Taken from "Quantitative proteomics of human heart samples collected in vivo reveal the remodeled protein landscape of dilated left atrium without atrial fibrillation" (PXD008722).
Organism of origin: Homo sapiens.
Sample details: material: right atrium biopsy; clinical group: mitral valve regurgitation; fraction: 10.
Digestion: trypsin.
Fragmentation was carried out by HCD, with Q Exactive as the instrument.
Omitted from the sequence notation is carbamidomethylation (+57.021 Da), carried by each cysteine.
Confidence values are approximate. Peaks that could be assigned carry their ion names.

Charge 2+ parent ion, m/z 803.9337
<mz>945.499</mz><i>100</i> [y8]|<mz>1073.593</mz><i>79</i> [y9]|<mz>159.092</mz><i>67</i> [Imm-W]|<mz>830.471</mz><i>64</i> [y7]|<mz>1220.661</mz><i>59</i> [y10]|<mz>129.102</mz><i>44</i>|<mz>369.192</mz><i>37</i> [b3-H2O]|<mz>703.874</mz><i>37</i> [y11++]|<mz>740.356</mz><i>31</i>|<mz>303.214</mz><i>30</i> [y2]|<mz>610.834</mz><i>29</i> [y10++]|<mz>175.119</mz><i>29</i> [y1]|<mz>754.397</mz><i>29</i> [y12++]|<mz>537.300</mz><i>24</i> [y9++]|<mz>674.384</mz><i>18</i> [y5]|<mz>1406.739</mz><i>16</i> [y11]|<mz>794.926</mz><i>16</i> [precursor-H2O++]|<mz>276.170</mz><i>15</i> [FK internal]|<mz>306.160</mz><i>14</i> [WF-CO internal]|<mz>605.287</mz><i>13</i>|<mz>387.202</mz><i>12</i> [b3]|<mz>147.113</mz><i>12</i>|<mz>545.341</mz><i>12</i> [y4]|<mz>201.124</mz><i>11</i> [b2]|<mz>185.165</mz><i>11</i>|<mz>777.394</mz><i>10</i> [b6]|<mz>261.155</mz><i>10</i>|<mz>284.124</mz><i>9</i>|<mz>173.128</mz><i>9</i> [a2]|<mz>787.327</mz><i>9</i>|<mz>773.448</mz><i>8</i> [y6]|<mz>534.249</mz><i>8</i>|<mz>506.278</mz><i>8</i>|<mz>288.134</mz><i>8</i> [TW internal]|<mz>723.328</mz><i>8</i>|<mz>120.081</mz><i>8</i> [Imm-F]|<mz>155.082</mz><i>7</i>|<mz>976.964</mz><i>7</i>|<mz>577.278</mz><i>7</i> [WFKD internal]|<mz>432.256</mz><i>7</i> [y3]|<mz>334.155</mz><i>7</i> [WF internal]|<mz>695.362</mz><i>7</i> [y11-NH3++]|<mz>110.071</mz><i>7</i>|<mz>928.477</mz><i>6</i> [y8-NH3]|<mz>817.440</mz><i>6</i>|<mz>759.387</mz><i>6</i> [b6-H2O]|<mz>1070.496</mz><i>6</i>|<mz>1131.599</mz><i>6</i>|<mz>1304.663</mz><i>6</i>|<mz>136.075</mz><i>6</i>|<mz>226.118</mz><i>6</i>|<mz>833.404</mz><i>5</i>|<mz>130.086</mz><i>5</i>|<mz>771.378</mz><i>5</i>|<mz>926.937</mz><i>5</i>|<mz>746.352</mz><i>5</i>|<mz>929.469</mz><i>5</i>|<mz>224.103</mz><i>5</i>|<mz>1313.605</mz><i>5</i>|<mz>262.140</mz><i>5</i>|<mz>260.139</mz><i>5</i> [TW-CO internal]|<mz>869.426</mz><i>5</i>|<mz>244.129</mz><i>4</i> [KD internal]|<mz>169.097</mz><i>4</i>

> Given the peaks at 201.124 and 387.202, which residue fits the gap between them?
Gap: 186.078 | Match: tryptophan (W) | Residue mass: 186.079

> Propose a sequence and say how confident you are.
VTWFKDGVEIEKR - 99%